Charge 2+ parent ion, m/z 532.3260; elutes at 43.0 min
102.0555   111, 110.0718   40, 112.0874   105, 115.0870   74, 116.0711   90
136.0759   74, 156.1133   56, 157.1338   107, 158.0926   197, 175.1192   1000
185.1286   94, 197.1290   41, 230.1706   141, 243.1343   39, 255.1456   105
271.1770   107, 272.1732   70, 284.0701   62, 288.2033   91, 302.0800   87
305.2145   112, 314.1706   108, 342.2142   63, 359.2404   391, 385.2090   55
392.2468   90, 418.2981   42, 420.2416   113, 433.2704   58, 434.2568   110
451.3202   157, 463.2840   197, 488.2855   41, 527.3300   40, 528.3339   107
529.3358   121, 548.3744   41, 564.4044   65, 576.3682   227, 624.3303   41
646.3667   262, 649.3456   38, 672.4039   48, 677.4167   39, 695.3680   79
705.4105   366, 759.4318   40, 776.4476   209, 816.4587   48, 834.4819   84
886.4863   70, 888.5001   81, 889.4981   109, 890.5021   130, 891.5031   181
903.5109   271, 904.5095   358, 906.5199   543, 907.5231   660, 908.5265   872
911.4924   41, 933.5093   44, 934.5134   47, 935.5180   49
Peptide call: [TMTpro]-SALEALR, 50% or [TMTpro]-SALEAIR, 50%
What each peak is for the leading candidate: 102.0555 -> imm E; 112.0874 -> imm R-NH3; 158.0926 -> y1-NH3; 175.1192 -> y1; 271.1770 -> y2-NH3; 288.2033 -> y2; 305.2145 -> intact tag; 314.1706 -> internal-ALE; 342.2142 -> y3-NH3; 359.2404 -> y3; 385.2090 -> internal-ALEA; 392.2468 -> b1; 463.2840 -> b2; 488.2855 -> y4; 548.3744 -> a3; 576.3682 -> b3; 672.4039 -> y6; 677.4167 -> a4; 705.4105 -> b4; 776.4476 -> b5

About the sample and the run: Species of origin: Arabidopsis thaliana. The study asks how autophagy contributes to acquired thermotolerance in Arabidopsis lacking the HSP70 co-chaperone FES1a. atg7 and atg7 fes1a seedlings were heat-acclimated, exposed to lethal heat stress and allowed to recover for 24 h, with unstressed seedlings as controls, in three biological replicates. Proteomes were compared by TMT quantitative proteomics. Conditions of this sample: material: seedlings; medium: MS solid medium. Peptides were produced with trypsin as the protease. The instrument was Q Exactive HF, and the fragmentation method was HCD.